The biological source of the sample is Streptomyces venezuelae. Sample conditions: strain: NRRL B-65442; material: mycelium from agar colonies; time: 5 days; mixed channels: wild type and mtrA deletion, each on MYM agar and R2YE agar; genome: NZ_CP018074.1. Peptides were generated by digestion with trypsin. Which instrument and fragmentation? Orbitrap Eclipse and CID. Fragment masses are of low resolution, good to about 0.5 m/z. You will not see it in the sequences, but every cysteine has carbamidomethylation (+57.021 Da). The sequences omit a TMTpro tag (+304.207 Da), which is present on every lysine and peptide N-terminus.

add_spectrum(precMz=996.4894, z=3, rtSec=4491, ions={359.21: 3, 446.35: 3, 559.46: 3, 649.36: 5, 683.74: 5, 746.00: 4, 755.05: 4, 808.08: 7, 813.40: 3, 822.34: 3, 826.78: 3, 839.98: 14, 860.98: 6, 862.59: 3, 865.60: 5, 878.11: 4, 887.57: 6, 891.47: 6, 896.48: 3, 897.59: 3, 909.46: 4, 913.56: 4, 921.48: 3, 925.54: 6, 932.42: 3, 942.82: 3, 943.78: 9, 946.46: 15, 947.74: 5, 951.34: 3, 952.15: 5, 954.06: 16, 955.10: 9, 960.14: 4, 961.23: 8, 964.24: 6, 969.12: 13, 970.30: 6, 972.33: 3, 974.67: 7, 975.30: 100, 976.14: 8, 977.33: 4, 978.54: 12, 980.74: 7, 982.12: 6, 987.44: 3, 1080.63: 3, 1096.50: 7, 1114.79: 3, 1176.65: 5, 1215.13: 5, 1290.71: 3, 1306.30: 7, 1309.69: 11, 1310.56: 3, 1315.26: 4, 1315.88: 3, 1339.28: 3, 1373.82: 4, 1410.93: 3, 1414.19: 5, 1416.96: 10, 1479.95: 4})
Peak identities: {"y3 +PSR": 359.21, "y5 +SL": 559.46, "y12": 1290.71, "y14^2+ +AM(+15.99)": 755.05, "y16^2+ +GI": 839.98, "y17^2+ +D": 897.59, "b5": 909.46, "b9": 1309.69, "b11 +GI": 1479.95, "b14^2+ +AM(+15.99)G": 878.11, "b16^2+ +HG": 975.30, "b20^2+": 1215.13, "b22^2+ +SL": 1315.26, "b5-H2O": 891.47, "b8-H2O": 1176.65, "b9 13C": 1310.56}
Best candidate: EFNTIAVDDGIAM(+15.99)GHGGM(+15.99)LYSLPSR [firm, 99%]
Mods: oxidation on M13 and oxidation on M18
Monoisotopic mass: 2986.4489 Da
Precursor mass error: -0.9 ppm
Cleavages seen: 9 of 24
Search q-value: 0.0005
Protein match: Dihydroxy-acid dehydratase (ilvD, A0A5P2ATR5)
Location: 74-98
Observed mass: 2986.446 Da
Order taken from the database: E1-I5, A6-D8, G10-I11, A12-M13, H15-G16, G17-Y20, S21-L22, P23-R25